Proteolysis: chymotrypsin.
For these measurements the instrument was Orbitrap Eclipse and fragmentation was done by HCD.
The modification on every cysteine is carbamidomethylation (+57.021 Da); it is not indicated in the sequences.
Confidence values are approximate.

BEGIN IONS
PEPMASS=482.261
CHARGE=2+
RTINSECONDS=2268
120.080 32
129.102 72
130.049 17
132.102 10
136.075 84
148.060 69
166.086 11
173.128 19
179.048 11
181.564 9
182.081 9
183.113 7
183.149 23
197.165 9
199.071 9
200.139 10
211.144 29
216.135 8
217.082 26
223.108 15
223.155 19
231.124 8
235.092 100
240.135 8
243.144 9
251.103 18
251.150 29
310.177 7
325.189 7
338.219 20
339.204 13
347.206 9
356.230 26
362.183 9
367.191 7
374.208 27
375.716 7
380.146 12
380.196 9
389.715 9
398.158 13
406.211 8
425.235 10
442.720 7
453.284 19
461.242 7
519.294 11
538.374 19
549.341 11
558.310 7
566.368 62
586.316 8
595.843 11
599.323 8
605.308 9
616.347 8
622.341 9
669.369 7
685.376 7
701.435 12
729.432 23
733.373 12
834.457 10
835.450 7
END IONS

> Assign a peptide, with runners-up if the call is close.
KNLPIYSE
Reliability: secure

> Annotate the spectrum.
130.049,y1-H2O
136.075,Imm-Y
148.060,y1
183.149,internal LP-CO
211.144,internal LP
217.082,y2-H2O
223.108,internal YS-CO
235.092,y2
243.144,b2
251.103,internal YS
325.189,internal NLP
338.219,b3-H2O
339.204,b3-NH3
356.230,b3
374.208,internal PIY
380.146,y3-H2O
398.158,y3
453.284,b4
461.242,internal PIYS
538.374,a5
549.341,b5-NH3
566.368,b5
701.435,a6
729.432,b6